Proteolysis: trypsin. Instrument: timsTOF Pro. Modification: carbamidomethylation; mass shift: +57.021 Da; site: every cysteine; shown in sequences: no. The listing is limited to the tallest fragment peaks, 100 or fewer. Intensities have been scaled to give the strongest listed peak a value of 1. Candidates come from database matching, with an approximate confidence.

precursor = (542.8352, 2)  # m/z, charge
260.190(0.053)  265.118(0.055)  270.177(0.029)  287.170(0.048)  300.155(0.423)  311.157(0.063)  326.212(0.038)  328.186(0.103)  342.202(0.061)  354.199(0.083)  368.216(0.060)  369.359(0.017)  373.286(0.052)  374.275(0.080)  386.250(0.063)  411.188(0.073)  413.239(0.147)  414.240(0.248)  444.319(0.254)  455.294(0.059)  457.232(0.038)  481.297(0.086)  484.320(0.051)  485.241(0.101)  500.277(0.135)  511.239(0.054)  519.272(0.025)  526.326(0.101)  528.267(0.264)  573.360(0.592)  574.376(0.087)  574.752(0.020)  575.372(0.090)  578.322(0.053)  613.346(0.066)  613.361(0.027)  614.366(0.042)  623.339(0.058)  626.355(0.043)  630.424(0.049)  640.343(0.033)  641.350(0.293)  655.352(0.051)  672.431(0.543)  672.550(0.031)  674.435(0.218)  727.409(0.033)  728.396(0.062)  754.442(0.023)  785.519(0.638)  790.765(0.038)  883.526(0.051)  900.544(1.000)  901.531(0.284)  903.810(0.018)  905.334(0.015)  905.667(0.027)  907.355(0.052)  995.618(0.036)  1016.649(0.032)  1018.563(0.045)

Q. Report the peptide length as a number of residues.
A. Residue count: 10.

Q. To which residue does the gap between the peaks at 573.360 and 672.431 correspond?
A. Taking the difference yields 99.071, in agreement with valine (V), residue mass 99.068.

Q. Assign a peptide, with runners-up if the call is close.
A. ALDLVEALIK
How sure: near certain
Other possibilities: -

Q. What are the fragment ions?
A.
  300.155 b3
  328.186 int. DLV
  342.202 int. LDL
  373.286 y3
  413.239 b4
  444.319 y4
  457.232 int. DLVE
  573.360 y5
  613.361 a6
  623.339 b6-H2O
  641.350 b6
  672.431 y6
  785.519 y7
  883.526 y8-NH3
  900.544 y8
  995.618 y9-H2O

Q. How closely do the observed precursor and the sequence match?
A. Error +1.7 ppm vs. calculated m/z 542.8343.